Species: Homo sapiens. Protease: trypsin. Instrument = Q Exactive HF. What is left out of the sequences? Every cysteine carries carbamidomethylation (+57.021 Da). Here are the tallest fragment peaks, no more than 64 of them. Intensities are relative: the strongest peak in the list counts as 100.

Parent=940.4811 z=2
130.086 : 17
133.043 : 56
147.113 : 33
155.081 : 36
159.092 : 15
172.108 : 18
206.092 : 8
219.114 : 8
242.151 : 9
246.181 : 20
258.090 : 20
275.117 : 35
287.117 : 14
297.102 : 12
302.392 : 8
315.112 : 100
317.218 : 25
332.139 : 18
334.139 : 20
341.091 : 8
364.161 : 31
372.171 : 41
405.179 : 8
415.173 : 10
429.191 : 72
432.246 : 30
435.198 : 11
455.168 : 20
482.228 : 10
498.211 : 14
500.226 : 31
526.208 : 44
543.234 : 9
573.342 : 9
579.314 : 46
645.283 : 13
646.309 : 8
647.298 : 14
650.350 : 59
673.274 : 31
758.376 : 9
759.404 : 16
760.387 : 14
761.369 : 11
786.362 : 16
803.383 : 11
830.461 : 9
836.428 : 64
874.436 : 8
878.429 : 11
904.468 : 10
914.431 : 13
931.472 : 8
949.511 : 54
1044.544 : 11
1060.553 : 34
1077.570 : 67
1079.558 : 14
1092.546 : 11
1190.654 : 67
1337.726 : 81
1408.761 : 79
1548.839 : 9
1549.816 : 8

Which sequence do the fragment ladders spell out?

The precursor is at m/z 940.4811, its charge is 2+, and its neutral mass is 1878.948 Da.

y ions read from the C-terminal end; the starting point is water plus a proton (19.018):
y1 147.113: +128.095 = K
y2 246.181: +99.068 = V
y3 317.218: +71.037 = A
y4 432.246: +115.028 = D
y5 579.314: +147.068 = F
y6 650.350: +71.036 = A
y7 836.428: +186.078 = W
y8 949.511: +113.083 = L/I
y9 1077.570: +128.059 = Q
y10 1190.654: +113.084 = L/I
y11 1337.726: +147.072 = F
y12 1408.761: +71.035 = A
Taking the last y ion from MH+ leaves 471.19 = a gap that this step does not resolve

b ladder from the N-terminus, baseline proton = 1.007:
b2 155.081: +154.074 = perhaps G + P (order unknown)
b3 315.112: +160.031 = C(+57.02)
b5 543.234: +228.122 = perhaps D + L/I, or E + V (order unknown)
b7 803.383: +260.149 = perhaps F + L/I (order unknown)

The complement of y 1408.761 lies 157.09 from b 315.112: R(+0.98)

That gives [154.074]CR(cit)AFLQLWAFDAVK; these steps do not settle the rest. Any L could be I.

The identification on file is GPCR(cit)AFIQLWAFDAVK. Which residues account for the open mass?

The gap of 154.074 is GP, calculated 154.074.
Total: 1878.945 Da calculated, 1878.948 Da from the precursor.

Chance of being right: 90%
Annotated peaks: y1 = 147.113, y2 = 246.181, y3 = 317.218, y4 = 432.246, y5 = 579.314, y6 = 650.350, y7 = 836.428, y8 = 949.511, y9 = 1077.570, y10 = 1190.654, y11 = 1337.726, y12 = 1408.761, b2 = 155.081, b3 = 315.112, b5 = 543.234, b7 = 803.383, y1-NH3 = 130.086, y9-NH3 = 1060.553, b3-H2O = 297.102, b4-NH3 = 455.168, b5-NH3 = 526.208, b6-NH3 = 673.274, b7-NH3 = 786.362, a3 = 287.117, prec-H2O++ = 931.472, int AF = 219.114, int IQ = 242.151, int PC = 258.090, int AFD = 334.139, int AFDA = 405.179, int PCR(cit) = 415.173, immonium C(cam) = 133.043, immonium W = 159.092